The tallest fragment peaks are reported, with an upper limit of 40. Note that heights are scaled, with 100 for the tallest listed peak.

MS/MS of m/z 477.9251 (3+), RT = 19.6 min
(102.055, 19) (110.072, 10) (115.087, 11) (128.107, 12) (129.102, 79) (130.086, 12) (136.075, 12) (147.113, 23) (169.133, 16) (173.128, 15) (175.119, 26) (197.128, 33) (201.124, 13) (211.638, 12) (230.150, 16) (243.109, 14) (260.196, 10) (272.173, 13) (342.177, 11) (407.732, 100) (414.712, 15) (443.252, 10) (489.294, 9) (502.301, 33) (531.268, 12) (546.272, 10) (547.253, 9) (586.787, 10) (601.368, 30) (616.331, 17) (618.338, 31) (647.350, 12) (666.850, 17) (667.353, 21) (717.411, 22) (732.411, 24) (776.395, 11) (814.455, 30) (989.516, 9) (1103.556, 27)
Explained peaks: 147.113 y1 +K, 260.196 y2 +I, 502.301 y4 +NQ, 601.368 y5 +V, 732.411 y6 +M, 989.516 y8 +QE, 1103.556 y9 +N, 616.331 y10^2 +K, 666.850 y11^2 +T, 201.124 b2 +VT, 586.787 b10^2, 129.102 y1-H2O, 130.086 y1-NH3, 342.177 b6-NH3^2, 173.128 a2, 102.055 immonium E, 667.353 y11^2 iso1
Possible peptides: {"VTKNQEMVNQIK": "99%"}
Monoisotopic mass: 1430.7551 Da
Share of listed intensity explained: 45%
Bonds covered: 9 of 11
Precursor neutral mass: 1430.753 Da
Stretches of unproven order: Q5-E6, N9-Q10
Probably mixed in: AAPVEWRK (2+, m/z 478.77): 489.294 y3, 618.338 y4, 717.411 y5, 814.455 y6

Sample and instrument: The biological source of the sample is Mus musculus. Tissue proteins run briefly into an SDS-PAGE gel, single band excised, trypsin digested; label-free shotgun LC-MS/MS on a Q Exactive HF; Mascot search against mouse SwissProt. Protease: trypsin. Acquisition: HCD on Q Exactive HF.